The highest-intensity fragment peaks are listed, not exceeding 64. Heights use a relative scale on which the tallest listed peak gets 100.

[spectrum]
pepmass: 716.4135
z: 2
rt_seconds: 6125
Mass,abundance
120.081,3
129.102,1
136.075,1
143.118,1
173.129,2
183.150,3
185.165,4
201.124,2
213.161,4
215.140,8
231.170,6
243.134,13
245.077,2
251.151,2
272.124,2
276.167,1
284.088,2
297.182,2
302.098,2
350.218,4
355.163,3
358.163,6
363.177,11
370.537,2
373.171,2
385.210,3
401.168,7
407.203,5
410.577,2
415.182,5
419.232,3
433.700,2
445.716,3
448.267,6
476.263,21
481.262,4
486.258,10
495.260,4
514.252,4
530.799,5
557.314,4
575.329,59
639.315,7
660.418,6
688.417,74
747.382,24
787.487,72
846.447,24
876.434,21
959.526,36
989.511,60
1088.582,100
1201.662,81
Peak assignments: 231.170 y2, 243.134 b2, 358.163 b3, 415.182 b4, 514.252 b5, 876.434 b8, 989.511 b9, 495.260 b9^2+, 1088.582 b10, 1201.662 b11, 213.161 y2-H2O, 486.258 b9-H2O^2+, 215.140 a2, 245.077 internal ED, 251.151 internal HL, 272.124 internal DGV, 284.088 internal EDG-H2O, 302.098 internal EDG, 350.218 internal HLV, 363.177 internal PQH, 401.168 internal EDGV, 476.263 internal PQHL, 575.329 internal PQHLV, 688.417 internal PQHLVL
Rank 1: IEDGVPQHLVLVL - high, 99%
Mods: none; Calculated monoisotopic mass: 1430.8133 Da; Explained intensity: 68%; From protein: Collagen alpha-3(VI) chain (COL6A3, P12111); Taxon: Homo sapiens; Precursor neutral mass: 1430.812 Da; Cleavage: one end was not made by the enzyme; Order taken from the database: I1-E2, P6-H8, V12-L13

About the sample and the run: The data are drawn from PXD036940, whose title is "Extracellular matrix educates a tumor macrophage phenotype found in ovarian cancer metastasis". Sample organism: Homo sapiens. Protease for the digest: trypsin. Which instrument? Q Exactive.